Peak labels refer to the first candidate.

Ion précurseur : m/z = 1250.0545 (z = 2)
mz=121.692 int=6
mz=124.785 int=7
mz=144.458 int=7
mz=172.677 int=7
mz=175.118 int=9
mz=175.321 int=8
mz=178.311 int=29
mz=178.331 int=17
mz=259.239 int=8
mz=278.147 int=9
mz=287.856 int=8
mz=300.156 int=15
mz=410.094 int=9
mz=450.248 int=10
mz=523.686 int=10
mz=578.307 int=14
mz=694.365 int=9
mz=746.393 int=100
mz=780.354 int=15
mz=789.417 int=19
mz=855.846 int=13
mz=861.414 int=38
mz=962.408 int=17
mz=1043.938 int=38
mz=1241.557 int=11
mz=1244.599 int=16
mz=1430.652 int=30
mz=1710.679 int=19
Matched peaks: 746.393 y6, 1043.938 y16²⁺, 861.414 y7, 1430.652 y11, 789.417 b7, 1710.679 y13, 962.408 y15²⁺, 1244.599 y10, 300.156 b3, 780.354 y12²⁺, 578.307 y4, 855.846 y13²⁺, 1241.557 precursor-NH3²⁺, 450.248 y3, 175.118 y1
Leading candidate: LDAIYNVC(triox)EWHM(ox)VDPAQQFR (75%) / LDAIYNVC(triox)EWH(ox)MVDPAQQFR (10%)
Same sequence; the site is what is uncertain.

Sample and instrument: Species listed for the study: Yarrowia lipolytica and Rhodotorula toruloides. Experimental condition: strain: IFO0880; material: cells; method: label-free data-dependent acquisition, Orbitrap Fusion Lumos. Protease for the digest: trypsin. Spectra were acquired by HCD fragmentation.